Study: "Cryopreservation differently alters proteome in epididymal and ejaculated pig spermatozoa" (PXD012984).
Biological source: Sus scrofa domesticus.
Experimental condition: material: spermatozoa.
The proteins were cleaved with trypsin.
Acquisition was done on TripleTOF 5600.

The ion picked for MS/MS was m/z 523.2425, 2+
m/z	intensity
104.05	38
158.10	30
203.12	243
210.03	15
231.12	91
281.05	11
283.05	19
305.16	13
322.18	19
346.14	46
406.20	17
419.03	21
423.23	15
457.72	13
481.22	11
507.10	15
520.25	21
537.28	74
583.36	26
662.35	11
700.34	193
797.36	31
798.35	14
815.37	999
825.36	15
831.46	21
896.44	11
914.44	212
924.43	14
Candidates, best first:
#1 MVDYNTFR, probability 0.99
Modified residues: none
Formula: C46H68N12O14S
Calculated monoisotopic mass: 1044.4699 Da
Precursor error: +0.6 ppm
Explained intensity: 91%
Backbone bonds with an ion: 6 of 7
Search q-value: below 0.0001
Neutral mass: 1044.470 Da
Stretches of unproven order: F7-R8
Fragment assignments: Imm-M = 104.05, a(2) = 203.12, b(2) = 231.12, y(2)-NH3 = 305.16, y(2) = 322.18, b(3) = 346.14, y(3)-NH3 = 406.20, y(3) = 423.23, y(7)++ = 457.72, y(4)-NH3 = 520.25, y(4) = 537.28, y(5) = 700.34, y(6)-H2O = 797.36, y(6)-NH3 = 798.35, y(6) = 815.37, y(7)-H2O = 896.44, y(7) = 914.44